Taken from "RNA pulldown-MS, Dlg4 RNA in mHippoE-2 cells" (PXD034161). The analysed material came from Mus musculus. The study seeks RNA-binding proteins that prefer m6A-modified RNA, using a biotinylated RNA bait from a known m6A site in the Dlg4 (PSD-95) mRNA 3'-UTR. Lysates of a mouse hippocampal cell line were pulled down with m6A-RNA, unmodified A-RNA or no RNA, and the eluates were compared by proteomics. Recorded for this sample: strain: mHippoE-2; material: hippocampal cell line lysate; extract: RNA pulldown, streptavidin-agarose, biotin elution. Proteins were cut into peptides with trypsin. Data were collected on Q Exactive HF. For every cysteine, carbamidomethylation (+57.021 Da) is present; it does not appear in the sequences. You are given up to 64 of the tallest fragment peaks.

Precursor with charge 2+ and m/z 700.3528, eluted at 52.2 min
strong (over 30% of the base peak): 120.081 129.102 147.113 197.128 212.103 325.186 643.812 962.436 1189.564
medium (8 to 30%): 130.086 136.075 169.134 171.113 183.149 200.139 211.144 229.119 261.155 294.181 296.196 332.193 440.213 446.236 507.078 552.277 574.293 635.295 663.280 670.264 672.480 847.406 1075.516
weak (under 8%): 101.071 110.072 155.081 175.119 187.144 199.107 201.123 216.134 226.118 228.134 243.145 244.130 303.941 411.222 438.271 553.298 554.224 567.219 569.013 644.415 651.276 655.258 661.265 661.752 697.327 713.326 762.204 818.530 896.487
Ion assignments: [(147.113, "y1"), (261.155, "y2"), (332.193, "y3"), (446.236, "y4"), (574.293, "y5"), (847.406, "y7"), (962.436, "y8"), (1075.516, "y9"), (1189.564, "y10"), (643.812, "y11(2+)"), (211.144, "b2"), (325.186, "b3"), (438.271, "b4"), (553.298, "b5"), (713.326, "b6"), (129.102, "y1-18"), (130.086, "y1-17"), (243.145, "y2-18"), (244.130, "y2-17"), (635.295, "y11-17(2+)"), (183.149, "a2"), (200.139, "int NL-28"), (201.123, "int LD-28"), (212.103, "int PN"), (228.134, "int NL"), (229.119, "int LD"), (440.213, "int PNLD"), (101.071, "Imm-Q")]
Peptide call: LPNLDCIQNANK (confidence 0.99)
Chemical formula: C58H98N18O20S | Calculated monoisotopic mass: 1398.6925 Da | Share of listed intensity explained: 62% | Source protein: E3 ubiquitin-protein ligase UBR5 (Ubr5, Q80TP3) | Taxon: Mus musculus